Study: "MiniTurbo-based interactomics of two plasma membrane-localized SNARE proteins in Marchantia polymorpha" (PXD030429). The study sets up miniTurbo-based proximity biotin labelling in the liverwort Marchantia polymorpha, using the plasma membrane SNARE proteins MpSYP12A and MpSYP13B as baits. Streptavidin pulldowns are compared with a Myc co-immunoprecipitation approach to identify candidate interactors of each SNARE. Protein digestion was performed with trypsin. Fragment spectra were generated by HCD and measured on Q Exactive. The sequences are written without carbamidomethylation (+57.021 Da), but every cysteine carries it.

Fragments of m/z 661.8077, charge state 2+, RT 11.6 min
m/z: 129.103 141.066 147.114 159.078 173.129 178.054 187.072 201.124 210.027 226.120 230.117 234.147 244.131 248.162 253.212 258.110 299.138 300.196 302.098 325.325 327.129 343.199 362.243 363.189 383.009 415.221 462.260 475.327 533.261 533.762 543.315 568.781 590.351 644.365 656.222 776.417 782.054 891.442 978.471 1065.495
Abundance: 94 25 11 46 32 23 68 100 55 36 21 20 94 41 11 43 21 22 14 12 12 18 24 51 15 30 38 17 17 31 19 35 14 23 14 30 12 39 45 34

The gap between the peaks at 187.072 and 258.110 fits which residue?
They sit 71.038 apart, and that matches alanine (A) (residue mass 71.037).

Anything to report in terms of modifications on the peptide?
Nope.

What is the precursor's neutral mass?
Evaluating 2 × (m/z − 1.00728) gives 1321.601 Da.

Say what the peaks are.
147.114 y1 +K, 234.147 y2 +S, 362.243 y3 +K, 475.327 y4 +L, 590.351 y5 +D, 776.417 y7 +DA, 891.442 y8 +D, 978.471 y9 +S, 1065.495 y10 +S, 533.261 y10++, 568.781 y11++ +A, 187.072 b2 +AD, 258.110 b3 +A, 129.103 y1-H2O, 644.365 y6-NH3, 327.129 b4-H2O, 159.078 a2, 230.117 a3, 302.098 internal-DDA

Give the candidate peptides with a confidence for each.
ADASSDDADLKSK
Posterior probability: 99%

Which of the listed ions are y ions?
y1, y2, y3, y4, y5, y7, y8, y9, y10 and y11.

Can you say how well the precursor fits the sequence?
We calculate m/z 661.8072, so the error is +0.8 ppm.